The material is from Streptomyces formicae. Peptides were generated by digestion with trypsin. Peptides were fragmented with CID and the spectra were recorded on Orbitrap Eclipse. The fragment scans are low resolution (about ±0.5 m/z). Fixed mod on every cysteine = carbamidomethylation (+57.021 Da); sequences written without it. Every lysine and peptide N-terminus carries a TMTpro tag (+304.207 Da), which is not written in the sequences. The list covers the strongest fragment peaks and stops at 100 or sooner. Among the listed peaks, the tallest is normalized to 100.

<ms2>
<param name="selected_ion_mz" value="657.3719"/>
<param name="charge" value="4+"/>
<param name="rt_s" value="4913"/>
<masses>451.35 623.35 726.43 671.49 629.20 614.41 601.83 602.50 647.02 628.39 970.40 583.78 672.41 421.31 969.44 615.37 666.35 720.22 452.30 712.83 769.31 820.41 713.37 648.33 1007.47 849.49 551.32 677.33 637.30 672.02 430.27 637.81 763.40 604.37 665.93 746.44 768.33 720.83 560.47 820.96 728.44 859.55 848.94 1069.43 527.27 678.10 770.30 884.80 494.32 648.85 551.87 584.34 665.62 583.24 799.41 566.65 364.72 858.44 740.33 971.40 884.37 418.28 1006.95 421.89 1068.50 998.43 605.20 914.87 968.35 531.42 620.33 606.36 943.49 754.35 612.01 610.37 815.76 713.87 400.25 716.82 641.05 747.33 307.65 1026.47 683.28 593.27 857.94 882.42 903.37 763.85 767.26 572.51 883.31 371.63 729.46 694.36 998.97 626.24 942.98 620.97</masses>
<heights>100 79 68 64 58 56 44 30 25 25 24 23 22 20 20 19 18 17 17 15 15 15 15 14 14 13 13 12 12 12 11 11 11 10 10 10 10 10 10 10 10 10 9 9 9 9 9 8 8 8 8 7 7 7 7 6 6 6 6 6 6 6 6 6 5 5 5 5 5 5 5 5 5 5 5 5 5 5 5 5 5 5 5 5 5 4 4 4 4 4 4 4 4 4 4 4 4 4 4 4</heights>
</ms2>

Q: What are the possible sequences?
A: LIGASLQNTANPTELGAGYK, 0.99

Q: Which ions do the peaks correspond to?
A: 451.35 = y1, 671.49 = y3, 614.41 = y2, 615.37 = y2 iso1, 452.30 = y1 iso1, 712.83 = y11++, 820.41 = y13++, 1007.47 = b18++, 677.33 = y10++, 637.30 = b10++, 763.40 = y12++, 746.44 = b5, 560.47 = a3, 728.44 = b5-H2O, 859.55 = b6, 884.80 = y14++, 799.41 = y5, 418.28 = b1, 531.42 = b2, 747.33 = b5 iso1, 729.46 = b5-H2O iso1

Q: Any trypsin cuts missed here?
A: Count: 0.

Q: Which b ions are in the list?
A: b1, b2, b5, b6, b10 and b18.

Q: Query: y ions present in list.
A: y1, y2, y3, y5, y10, y11, y12, y13 and y14.